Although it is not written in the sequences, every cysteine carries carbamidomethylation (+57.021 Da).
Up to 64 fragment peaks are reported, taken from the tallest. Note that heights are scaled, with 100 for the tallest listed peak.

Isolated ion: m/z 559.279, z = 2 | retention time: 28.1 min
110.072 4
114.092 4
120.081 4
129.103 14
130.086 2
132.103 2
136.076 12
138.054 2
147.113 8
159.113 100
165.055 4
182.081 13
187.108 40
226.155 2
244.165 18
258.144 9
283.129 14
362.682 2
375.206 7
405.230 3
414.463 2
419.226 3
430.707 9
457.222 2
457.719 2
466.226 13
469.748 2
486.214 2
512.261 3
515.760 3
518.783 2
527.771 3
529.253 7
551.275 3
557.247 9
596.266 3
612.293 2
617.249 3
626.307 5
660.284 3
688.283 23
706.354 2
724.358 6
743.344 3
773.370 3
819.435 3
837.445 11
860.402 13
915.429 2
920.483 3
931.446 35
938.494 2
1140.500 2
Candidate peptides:
  SVASFNHMPK | firm
Chemical formula: C49H76N14O14S | Calculated mass: 1116.5386 Da | Matched intensity: 66% | Source protein: Slit homolog 2 protein (SLIT2, O94813) | Position in protein: 191-200 | Protein's organism: Homo sapiens | Neutral mass: 1116.543 Da | Order not shown by the fragments: none
Marked peaks:
147.113 → y(1)
244.165 → y(2)
375.206 → y(3)
512.261 → y(4)
626.307 → y(5)
773.370 → y(6)
860.402 → y(7)
430.707 → y(7)^2
931.446 → y(8)
466.226 → y(8)^2
515.760 → y(9)^2
187.108 → b(2)
258.144 → b(3)
743.344 → b(7)
129.103 → y(1)-H2O
130.086 → y(1)-NH3
226.155 → y(2)-H2O
457.222 → y(8)-H2O^2
159.113 → a(2)
110.072 → Imm-H
120.081 → Imm-F

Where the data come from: The sample analysed here came from Homo sapiens. MS/MS fragmentation: HCD.